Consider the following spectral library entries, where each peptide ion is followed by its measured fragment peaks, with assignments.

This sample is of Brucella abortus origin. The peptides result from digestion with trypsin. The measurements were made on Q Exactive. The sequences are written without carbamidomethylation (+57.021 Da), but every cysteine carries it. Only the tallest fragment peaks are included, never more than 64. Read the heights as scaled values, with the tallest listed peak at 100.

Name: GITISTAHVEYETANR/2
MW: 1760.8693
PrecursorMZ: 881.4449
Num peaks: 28
143.117 32 a2
171.114 18 b2
175.118 13 y1
187.144 14
212.837 25
254.150 50 b3-H2O
272.162 64 b3
360.200 10 y3
367.233 15 b4-H2O
461.247 13 y4
590.286 11 y5
689.321 31 y12²⁺
753.349 36 y6
772.420 12
781.426 10 b8
796.385 15 y14²⁺
818.482 33
840.470 30
862.452 19
922.509 11
981.472 77 y8
982.461 19
1118.522 100 y9
1189.555 49 y10
1290.597 41 y11
1377.649 97 y12
1490.738 11 y13
1491.694 11
Est. probability: 99%

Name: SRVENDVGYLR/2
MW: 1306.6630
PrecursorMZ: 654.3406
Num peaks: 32
136.068 42
152.057 23
156.114 5
158.092 7 y1-NH3
175.119 46 y1
212.803 7
227.114 44 b2-NH3
244.140 6 b2
271.177 16 y2-NH3
288.202 4 y2
326.182 12 b3-NH3
348.074 4
434.240 4 y3-NH3
472.252 11 b4
498.284 4
508.289 15 y4
607.358 100 y5
639.326 5
645.336 11 p-H2O²⁺
645.829 15 p-NH3²⁺
701.322 90 b6
722.382 6 y6
800.393 5 b7
836.424 25 y7
857.415 31 b8
948.455 4 y8-NH3
965.464 30 y8
992.477 13 a9
1020.477 32 b9
1064.540 42 y9
1105.559 24 a10
1133.553 22 b10
Est. probability: 99%

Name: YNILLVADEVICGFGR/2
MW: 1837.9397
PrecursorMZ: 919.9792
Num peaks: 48
136.076 20 Y immonium
175.119 3 y1
199.181 3 IL-CO internal
200.141 3 NI-CO internal
210.791 6
227.176 16 IL internal
228.136 4 NI internal
232.140 8 y2
233.093 8
250.119 3 a2
261.087 11 b2-NH3
278.114 100 b2
340.262 3 ILL internal
341.220 11 NIL internal
346.176 7
377.184 3
379.209 2 y3
391.198 61 b3
436.230 12 y4
454.303 3 NILL internal
459.261 12
476.288 4 a4
487.255 4 b4-NH3
504.281 22 b4
528.270 2
579.230 3 y5-NH3
586.320 3
589.367 4
596.262 20 y5
600.347 4 b5-NH3
603.353 7
617.367 10 b5
643.376 2
671.417 4
699.414 3 b6-NH3
709.348 19 y6
710.340 3
716.442 2 b6
808.415 15 y7
937.460 28 y8
1052.485 40 y9
1105.518 3 y10-H2O
1123.523 94 y10
1222.591 87 y11
1335.680 53 y12
1448.758 32 y13
1450.736 4
1561.849 3 y14
Est. probability: 99%